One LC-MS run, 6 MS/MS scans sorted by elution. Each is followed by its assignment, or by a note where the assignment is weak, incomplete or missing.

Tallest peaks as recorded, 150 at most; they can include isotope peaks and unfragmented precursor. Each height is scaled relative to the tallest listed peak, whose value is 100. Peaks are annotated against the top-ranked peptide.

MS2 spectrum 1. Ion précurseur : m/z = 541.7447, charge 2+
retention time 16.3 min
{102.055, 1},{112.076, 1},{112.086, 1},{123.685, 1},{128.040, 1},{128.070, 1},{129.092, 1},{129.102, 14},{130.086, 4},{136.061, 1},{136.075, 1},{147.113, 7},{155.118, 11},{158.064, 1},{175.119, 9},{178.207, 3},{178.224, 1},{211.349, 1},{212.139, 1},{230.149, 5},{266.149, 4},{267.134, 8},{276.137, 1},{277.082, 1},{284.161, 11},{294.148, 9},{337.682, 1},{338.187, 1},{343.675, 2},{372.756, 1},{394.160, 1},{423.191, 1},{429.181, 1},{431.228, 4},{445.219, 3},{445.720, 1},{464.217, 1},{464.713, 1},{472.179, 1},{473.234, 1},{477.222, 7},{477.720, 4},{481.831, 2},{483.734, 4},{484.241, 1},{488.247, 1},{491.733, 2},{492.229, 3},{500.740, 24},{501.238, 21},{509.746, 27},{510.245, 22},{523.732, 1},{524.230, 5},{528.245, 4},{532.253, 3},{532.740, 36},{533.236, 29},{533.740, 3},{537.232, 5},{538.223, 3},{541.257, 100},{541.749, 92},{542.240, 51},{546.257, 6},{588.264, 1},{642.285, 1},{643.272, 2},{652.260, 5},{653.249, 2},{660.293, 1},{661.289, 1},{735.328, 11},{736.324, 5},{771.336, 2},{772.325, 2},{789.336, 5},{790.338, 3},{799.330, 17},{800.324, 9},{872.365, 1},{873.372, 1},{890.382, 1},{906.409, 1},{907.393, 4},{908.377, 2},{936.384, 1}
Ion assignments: 147.11 (y1 +K), 294.15 (y2 +M(+15.99)), 423.19 (y3 +E), 537.23 (y4 +N), 652.26 (y5 +D), 799.33 (y6 +F), 464.22 (y7^2 +K), 284.16 (b2 +(+26.02)-EK), 431.23 (b3 +F), 546.26 (b4 +D), 660.29 (b5 +N), 789.34 (b6 +E), 936.38 (b7 +M(+15.99)), 129.10 (y1-H2O), 130.09 (y1-NH3), 230.15 (y2-CH4SO), 276.14 (y2-H2O), 473.23 (y4-CH4SO), 588.26 (y5-CH4SO), 735.33 (y6-CH4SO), 266.15 (b2-H2O), 267.13 (b2-NH3), 528.25 (b4-H2O), 642.29 (b5-H2O), 643.27 (b5-NH3), 771.34 (b6-H2O), 772.33 (b6-NH3), 128.07 (a1), 908.38 (a7), 509.75 (p-CH4SO^2), 532.74 (p-H2O^2), 541.75 (p^2), 102.06 (imm(E)), 510.25 (p-CH4SO^2 13C), 790.34 (b6 13C)
Assignment: (+26.02)-EKFDNEM(+15.99)K 0.90
Calculated monoisotopic mass: 1081.4750 Da
Error: -0.2 ppm
Cleavages seen: 7 of 7

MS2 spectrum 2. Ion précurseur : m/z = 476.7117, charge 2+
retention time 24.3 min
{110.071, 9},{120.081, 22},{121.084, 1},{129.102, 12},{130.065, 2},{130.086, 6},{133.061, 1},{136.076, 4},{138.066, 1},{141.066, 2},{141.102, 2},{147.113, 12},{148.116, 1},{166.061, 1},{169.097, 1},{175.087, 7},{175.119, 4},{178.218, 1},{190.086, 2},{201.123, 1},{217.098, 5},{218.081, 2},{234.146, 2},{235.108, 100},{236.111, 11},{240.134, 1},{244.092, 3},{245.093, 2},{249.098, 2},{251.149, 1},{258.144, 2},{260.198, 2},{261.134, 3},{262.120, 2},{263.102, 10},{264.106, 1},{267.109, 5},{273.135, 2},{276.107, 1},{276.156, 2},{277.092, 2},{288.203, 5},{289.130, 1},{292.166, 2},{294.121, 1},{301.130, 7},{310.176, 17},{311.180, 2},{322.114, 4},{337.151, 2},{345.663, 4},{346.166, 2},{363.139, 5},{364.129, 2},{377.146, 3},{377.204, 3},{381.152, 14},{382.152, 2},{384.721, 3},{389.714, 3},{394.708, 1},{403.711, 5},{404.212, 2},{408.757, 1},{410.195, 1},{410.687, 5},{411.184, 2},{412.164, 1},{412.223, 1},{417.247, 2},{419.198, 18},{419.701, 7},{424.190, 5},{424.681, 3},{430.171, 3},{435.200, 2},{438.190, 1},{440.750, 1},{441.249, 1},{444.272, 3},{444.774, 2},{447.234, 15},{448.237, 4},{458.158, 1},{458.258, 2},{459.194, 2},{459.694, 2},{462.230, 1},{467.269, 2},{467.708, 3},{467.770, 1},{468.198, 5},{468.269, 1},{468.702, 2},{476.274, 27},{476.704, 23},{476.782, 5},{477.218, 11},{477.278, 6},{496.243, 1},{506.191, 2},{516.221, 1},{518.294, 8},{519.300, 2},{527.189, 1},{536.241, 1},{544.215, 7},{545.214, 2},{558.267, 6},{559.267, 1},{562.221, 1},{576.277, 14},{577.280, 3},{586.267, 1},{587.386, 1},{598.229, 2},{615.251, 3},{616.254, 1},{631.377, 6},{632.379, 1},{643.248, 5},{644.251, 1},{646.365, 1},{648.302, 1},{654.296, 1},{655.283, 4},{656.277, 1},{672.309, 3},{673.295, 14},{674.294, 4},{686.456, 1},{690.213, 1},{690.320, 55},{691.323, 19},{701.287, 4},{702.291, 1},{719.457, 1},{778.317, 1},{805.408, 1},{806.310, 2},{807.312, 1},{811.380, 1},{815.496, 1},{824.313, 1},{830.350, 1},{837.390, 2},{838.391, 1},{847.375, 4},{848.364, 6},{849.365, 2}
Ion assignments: 147.11 (y1 +K), 310.18 (y2 +Y), 447.23 (y3 +H), 576.28 (y4 +E), 690.32 (y5 +N), 345.66 (y5^2), 837.39 (y6 +F), 419.20 (y6^2), 263.10 (b2 +DF), 377.15 (b3 +N), 506.19 (b4 +E), 643.25 (b5 +H), 806.31 (b6 +Y), 129.10 (y1-H2O), 130.09 (y1-NH3), 292.17 (y2-H2O), 558.27 (y4-H2O), 672.31 (y5-H2O), 673.30 (y5-NH3), 337.15 (y5-NH3^2), 410.20 (y6-H2O^2), 410.69 (y6-NH3^2), 235.11 (a2), 615.25 (a5), 778.32 (a6), 467.71 (p-H2O^2), 468.20 (p-NH3^2), 244.09 (int NE), 249.10 (int EH-H2O), 262.12 (int FN), 267.11 (int EH), 273.14 (int HY-CO), 301.13 (int HY), 363.14 (int NEH-H2O), 381.15 (int NEH), 412.16 (int EHY-H2O), 430.17 (int EHY), 544.22 (int NEHY), 110.07 (imm(H)), 120.08 (imm(F)), 136.08 (imm(Y)), 121.08 (imm(F) 13C), 148.12 (y1 13C), 236.11 (a2 13C), 264.11 (b2 13C), 311.18 (y2 13C), 346.17 (y5^2 13C), 382.15 (int NEH 13C), 419.70 (y6^2 13C), 448.24 (y3 13C), 468.70 (p-NH3^2 13C), 545.21 (int NEHY 13C), 559.27 (y4-H2O 13C), 577.28 (y4 13C), 616.25 (a5 13C), 644.25 (b5 13C), 674.29 (y5-NH3 13C), 691.32 (y5 13C), 807.31 (b6 13C), 838.39 (y6 13C)
Assignment: DFNEHYK 0.99
Chemical formula: C43H57N11O14
Calculated monoisotopic mass: 951.4086 Da
Error: +0.2 ppm
Cleavages seen: 6 of 6
Termini: one end was not made by the enzyme

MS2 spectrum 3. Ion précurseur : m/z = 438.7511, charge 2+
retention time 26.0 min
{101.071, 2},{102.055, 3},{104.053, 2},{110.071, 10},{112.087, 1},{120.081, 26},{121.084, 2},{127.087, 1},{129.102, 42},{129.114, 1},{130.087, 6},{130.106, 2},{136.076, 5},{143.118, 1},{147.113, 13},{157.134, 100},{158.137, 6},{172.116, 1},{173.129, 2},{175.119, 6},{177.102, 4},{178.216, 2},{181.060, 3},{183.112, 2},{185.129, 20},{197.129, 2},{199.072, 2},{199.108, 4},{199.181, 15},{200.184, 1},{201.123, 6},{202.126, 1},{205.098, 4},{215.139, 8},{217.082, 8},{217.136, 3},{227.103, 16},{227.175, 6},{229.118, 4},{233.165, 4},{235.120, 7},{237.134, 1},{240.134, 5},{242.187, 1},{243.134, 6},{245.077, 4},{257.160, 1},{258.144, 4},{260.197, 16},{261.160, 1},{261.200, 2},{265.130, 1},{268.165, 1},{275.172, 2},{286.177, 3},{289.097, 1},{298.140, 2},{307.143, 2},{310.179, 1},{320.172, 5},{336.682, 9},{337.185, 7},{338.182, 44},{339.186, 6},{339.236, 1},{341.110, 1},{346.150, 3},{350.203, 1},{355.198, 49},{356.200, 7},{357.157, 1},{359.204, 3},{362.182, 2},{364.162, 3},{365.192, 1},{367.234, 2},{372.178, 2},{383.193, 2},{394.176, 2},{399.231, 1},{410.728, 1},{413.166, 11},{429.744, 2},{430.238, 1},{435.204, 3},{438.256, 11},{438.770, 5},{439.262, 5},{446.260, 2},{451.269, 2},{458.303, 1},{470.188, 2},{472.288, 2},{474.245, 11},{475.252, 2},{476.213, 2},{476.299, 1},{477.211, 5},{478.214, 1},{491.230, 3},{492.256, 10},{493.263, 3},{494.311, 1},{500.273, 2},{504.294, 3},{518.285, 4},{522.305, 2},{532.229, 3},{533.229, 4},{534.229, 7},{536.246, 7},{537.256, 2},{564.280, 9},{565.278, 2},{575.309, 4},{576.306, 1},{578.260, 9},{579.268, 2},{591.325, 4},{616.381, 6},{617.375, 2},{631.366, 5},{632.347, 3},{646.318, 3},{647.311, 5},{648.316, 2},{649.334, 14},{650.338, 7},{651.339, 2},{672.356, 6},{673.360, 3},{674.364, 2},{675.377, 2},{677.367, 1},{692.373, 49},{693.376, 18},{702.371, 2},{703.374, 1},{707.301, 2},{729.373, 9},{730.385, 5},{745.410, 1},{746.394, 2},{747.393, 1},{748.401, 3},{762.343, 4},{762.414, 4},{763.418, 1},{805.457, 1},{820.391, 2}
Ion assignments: 147.11 (y1 +K), 258.14 (y2 +E(-18.01)), 355.20 (y3 +P), 492.26 (y4 +H), 591.33 (y5 +V), 692.37 (y6 +T), 805.46 (y7 +I), 185.13 (b2 +AI), 286.18 (b3 +T), 522.31 (b5 +VH), 310.18 (b6^2 +P), 129.10 (y1-H2O), 130.09 (y1-NH3), 240.13 (y2-H2O), 337.19 (y3-H2O), 474.25 (y4-H2O), 268.17 (b3-H2O), 367.23 (b4-H2O), 504.29 (b5-H2O), 157.13 (a2), 494.31 (a5), 429.74 (p-H2O^2), 430.24 (p-NH3^2), 173.13 (int TV-CO), 183.11 (int TV-H2O), 197.13 (int IT-H2O), 201.12 (int TV), 215.14 (int IT), 235.12 (int HP), 237.13 (int VH), 320.17 (int TVH-H2O), 338.18 (int TVH), 346.15 (int HPE(-18.01)), 451.27 (int ITVH), 110.07 (imm(H)), 130.11 (y1-H2O 13C), 158.14 (a2 13C), 202.13 (int TV 13C), 339.19 (int TVH 13C), 356.20 (y3 13C), 475.25 (y4-H2O 13C), 493.26 (y4 13C), 693.38 (y6 13C)
Assignment: AITVHPE(-18.01)K 0.90
Chemical formula: C40H65N11O11
Calculated monoisotopic mass: 875.4865 Da
Error: +1.3 ppm
Cleavages seen: 7 of 7

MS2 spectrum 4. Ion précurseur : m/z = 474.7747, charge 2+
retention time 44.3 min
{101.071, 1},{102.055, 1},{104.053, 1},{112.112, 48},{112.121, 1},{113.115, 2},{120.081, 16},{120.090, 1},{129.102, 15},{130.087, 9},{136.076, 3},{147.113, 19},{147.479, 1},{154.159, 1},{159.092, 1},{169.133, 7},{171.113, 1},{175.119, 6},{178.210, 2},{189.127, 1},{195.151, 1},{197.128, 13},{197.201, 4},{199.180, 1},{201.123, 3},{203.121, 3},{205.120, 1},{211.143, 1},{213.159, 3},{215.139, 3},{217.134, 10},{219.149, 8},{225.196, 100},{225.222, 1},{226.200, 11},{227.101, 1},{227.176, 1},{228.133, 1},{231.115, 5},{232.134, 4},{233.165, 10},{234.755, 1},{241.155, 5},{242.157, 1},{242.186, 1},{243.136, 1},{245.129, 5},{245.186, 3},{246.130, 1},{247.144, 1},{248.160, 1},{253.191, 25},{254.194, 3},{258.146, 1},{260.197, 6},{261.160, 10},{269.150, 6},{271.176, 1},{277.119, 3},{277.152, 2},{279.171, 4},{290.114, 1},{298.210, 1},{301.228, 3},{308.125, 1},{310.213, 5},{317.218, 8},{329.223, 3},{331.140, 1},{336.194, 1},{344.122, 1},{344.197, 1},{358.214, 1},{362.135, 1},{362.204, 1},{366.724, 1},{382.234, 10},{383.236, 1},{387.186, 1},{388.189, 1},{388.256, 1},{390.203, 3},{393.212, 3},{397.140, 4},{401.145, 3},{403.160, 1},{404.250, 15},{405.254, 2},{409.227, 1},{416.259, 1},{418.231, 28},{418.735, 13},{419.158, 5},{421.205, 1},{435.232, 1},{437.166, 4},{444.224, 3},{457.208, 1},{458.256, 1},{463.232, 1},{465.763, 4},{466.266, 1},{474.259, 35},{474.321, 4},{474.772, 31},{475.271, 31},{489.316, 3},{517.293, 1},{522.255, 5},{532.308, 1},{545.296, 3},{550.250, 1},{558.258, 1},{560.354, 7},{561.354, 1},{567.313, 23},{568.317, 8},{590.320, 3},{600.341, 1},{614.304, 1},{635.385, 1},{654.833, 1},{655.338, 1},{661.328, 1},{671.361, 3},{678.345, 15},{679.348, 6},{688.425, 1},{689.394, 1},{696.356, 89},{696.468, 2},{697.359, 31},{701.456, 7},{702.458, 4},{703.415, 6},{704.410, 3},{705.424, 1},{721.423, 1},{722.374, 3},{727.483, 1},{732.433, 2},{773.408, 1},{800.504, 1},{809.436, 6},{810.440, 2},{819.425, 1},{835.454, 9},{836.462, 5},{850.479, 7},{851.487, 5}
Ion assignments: 147.11 (y1 +K), 260.20 (y2 +L), 317.22 (y3 +G), 404.25 (y4 +S), 567.31 (y5 +Y), 696.36 (y6 +E), 809.44 (y7 +L), 253.19 (b2 +(+26.02)-LL), 382.23 (b3 +E), 545.30 (b4 +Y), 129.10 (y1-H2O), 130.09 (y1-NH3), 242.19 (y2-H2O), 678.35 (y6-H2O), 112.11 (a1), 225.20 (a2), 474.77 (p^2), 171.11 (int GL), 215.14 (int LE-CO), 243.14 (int LE), 258.15 (int SGL), 290.11 (int YSG-H2O), 308.13 (int YSG), 421.21 (int YSGL), 437.17 (int EYSG), 102.06 (imm(E)), 136.08 (imm(Y)), 113.12 (a1 13C), 226.20 (a2 13C), 254.19 (b2 13C), 383.24 (b3 13C), 405.25 (y4 13C), 475.27 (p^2 13C), 568.32 (y5 13C), 679.35 (y6-H2O 13C), 697.36 (y6 13C), 810.44 (y7 13C)
Assignment: (+26.02)-LLEYSGLK 0.70

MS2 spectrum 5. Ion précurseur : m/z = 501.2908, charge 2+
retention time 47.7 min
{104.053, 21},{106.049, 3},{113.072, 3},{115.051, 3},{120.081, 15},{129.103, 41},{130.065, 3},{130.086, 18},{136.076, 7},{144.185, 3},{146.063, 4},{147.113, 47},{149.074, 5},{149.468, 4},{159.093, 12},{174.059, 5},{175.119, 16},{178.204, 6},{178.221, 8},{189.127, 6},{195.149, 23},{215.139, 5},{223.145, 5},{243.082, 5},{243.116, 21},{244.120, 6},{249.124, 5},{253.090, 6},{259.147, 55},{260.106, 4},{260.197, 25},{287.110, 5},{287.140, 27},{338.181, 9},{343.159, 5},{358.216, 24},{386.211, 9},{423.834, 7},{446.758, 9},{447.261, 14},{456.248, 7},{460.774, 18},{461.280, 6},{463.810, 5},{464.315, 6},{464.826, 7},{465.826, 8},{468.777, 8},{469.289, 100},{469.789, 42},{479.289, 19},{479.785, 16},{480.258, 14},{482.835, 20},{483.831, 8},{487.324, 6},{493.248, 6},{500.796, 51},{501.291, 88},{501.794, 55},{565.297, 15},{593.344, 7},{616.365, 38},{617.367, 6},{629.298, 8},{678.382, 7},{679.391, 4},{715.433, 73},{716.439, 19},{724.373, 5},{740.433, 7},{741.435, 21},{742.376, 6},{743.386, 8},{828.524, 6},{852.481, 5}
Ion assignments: 147.11 (y1 +K), 260.20 (y2 +L), 487.32 (y4 +NI), 616.37 (y5 +E), 715.43 (y6 +V), 358.22 (y6^2), 828.52 (y7 +L), 174.06 (b1 +(+26.02)-M(+15.99)), 287.14 (b2 +L), 386.21 (b3 +V), 629.30 (b5 +EN), 742.38 (b6 +I), 129.10 (y1-H2O), 130.09 (y1-NH3), 223.15 (b2-CH4SO), 565.30 (b5-CH4SO), 678.38 (b6-CH4SO), 724.37 (b6-H2O), 146.06 (a1), 259.15 (a2), 469.29 (p-CH4SO^2), 501.29 (p^2), 343.16 (int VEN), 456.25 (int LVEN), 104.05 (imm(M)), 469.79 (p-CH4SO^2 13C), 501.79 (p^2 13C), 617.37 (y5 13C), 679.39 (b6-CH4SO 13C), 716.44 (y6 13C)
Assignment: (+26.02)-M(+15.99)LVENILK 0.90
Calculated monoisotopic mass: 1000.5627 Da
Error: +4.3 ppm
Cleavages seen: 7 of 7

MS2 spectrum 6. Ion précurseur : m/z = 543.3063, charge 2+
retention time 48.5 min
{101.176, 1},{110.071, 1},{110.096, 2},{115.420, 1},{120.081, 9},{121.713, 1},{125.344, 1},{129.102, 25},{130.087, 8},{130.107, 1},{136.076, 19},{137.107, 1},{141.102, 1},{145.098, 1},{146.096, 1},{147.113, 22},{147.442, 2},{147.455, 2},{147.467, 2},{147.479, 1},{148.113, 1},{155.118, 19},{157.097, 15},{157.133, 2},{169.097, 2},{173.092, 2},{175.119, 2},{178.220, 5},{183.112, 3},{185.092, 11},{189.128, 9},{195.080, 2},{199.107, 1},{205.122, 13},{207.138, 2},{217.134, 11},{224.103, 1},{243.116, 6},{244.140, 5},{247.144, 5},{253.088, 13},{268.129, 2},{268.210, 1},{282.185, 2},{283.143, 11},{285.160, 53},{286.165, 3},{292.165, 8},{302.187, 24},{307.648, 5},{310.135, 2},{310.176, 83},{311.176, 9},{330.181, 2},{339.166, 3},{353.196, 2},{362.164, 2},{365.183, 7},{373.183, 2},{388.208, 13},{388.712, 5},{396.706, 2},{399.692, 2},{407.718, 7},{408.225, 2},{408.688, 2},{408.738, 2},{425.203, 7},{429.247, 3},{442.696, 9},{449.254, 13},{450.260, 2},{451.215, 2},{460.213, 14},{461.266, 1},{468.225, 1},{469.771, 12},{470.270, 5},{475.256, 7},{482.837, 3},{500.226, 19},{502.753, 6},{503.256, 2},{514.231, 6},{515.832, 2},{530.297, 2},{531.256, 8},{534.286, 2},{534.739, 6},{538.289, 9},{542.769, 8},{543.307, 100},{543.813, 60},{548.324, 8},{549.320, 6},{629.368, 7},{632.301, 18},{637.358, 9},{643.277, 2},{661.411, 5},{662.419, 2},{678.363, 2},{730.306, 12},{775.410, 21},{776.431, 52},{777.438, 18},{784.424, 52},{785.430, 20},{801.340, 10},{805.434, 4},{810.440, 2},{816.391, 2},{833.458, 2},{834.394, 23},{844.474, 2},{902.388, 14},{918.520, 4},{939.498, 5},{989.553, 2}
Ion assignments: 147.11 (y1 +K), 310.18 (y2 +Y), 425.20 (y3 +D), 538.29 (y4 +L), 637.36 (y5 +V), 784.42 (y6 +F), 302.19 (b2 +(+26.02)-FK), 449.25 (b3 +F), 548.32 (b4 +V), 661.41 (b5 +L), 776.43 (b6 +D), 939.50 (b7 +Y), 129.10 (y1-H2O), 130.09 (y1-NH3), 292.17 (y2-H2O), 285.16 (b2-NH3), 146.10 (a1), 543.31 (p^2), 247.14 (int FV), 475.26 (int FVLD), 120.08 (imm(F)), 136.08 (imm(Y)), 130.11 (y1-H2O 13C), 286.17 (b2-NH3 13C), 311.18 (y2 13C), 450.26 (b3 13C), 543.81 (p^2 13C), 662.42 (b5 13C), 777.44 (b6 13C), 785.43 (y6 13C)
Assignment: (+26.02)-FKFVLDYK 0.85
Calculated monoisotopic mass: 1084.5957 Da
Error: +2.1 ppm
Cleavages seen: 6 of 7

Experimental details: Conditions of this sample: run type: standard; material: synthetic tryptic peptide pool. MS2 spectra: HCD, acquired on Orbitrap Fusion ETD. The peptides are synthetic standards.